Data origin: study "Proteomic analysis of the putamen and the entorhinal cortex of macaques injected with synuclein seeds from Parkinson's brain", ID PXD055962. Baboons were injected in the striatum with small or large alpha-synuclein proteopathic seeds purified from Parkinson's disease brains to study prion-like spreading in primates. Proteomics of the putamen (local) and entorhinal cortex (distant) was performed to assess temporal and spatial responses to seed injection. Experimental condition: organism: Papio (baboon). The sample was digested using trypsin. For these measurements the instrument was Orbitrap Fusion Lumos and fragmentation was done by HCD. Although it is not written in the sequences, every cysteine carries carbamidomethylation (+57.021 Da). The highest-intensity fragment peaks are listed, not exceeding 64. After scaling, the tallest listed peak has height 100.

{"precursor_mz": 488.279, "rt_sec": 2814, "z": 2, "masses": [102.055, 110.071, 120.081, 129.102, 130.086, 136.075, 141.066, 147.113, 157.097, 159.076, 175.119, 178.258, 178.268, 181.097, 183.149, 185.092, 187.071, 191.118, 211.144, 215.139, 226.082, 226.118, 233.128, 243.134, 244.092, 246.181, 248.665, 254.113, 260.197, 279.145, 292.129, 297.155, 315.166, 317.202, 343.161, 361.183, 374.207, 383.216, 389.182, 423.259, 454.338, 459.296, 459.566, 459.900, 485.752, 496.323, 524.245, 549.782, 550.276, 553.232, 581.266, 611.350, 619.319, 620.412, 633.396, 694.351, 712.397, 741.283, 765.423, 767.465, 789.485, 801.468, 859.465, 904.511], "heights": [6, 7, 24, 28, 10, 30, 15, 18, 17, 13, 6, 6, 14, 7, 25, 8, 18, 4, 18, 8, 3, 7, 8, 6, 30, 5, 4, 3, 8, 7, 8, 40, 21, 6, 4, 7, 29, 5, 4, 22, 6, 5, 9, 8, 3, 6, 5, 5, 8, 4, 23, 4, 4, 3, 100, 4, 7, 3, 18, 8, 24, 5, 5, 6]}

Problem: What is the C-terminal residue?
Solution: Residue: lysine (K).

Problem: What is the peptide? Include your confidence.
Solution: ADGVPIYLK, probability 0.99

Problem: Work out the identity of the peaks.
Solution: 633.396 is y5, 244.092 is b3, 136.075 is Imm-Y, 374.207 is int(PIY), 129.102 is y1-H2O, 789.485 is y7, 423.259 is y3, 315.166 is a4, 147.113 is y1, 187.071 is b2, 159.076 is a2, 130.086 is y1-NH3, 260.197 is y2, 317.202 is y5++, 904.511 is y8, 343.161 is b4, 226.082 is b3-H2O
Probable second peptide in the scan: KLVIPSELGYGER, charge 3, m/z 487.61; its peaks: 175.119 is y1, 361.183 is y3, 454.338 is b4, 524.245 is y4, 581.266 is y5, 694.351 is y6, 767.465 is b7